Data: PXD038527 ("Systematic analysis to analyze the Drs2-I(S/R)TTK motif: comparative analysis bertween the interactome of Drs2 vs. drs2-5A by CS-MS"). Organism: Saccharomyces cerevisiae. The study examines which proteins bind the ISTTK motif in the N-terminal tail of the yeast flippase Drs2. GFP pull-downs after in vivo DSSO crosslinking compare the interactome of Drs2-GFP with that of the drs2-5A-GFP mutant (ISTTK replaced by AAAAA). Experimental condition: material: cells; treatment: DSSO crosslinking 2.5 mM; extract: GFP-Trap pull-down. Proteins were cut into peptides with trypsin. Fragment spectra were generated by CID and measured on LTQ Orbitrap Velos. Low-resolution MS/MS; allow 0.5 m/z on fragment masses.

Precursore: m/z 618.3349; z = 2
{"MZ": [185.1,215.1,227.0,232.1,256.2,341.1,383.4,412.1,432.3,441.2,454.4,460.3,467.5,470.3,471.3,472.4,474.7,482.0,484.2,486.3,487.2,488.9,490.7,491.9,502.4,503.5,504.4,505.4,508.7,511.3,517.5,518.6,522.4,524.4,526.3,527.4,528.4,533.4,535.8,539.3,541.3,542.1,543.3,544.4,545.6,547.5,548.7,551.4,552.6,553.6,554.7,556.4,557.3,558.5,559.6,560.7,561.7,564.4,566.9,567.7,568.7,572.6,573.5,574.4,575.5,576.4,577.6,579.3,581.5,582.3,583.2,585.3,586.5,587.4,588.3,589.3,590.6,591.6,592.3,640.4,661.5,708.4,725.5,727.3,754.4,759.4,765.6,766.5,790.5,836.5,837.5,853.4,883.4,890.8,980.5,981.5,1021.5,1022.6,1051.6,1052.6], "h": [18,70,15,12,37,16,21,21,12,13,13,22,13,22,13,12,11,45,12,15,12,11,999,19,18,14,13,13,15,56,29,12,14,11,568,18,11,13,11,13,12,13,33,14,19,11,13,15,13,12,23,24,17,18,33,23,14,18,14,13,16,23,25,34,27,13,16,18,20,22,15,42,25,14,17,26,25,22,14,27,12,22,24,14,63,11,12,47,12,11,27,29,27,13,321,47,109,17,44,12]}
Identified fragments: {"215.1": "y2 +PV", "383.4": "y4 +PA", "511.3": "y5 +K", "640.4": "y6 +E", "754.4": "y7 +N", "883.4": "y8 +E", "980.5": "y9 +P", "490.7": "y9 2+", "1051.6": "y10 +A", "526.3": "y10 2+", "256.2": "b3 +LAA", "853.4": "b8", "1021.5": "b10 +PA", "708.4": "b7-NH3", "981.5": "y9 iso1", "1022.6": "b10 iso1", "1052.6": "y10 iso1"}
Proposed sequence: LAAPENEKPAPV
Confidence: almost certain
Modified residues: none
Molecular formula: C55H90N14O18
Calculated mass: 1234.6558 Da
Precursor error: -0.4 ppm
Explained intensity: 63%
Backbone bonds with an ion: 8 of 11
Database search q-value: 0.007
Protein: Small ribosomal subunit protein uS19 (RPS15, Q01855)
Protein positions: 65-76
Species: Saccharomyces cerevisiae
Precursor neutral mass: 1234.655 Da
Stretches of unproven order: L1-A2, P9-A10, P11-V12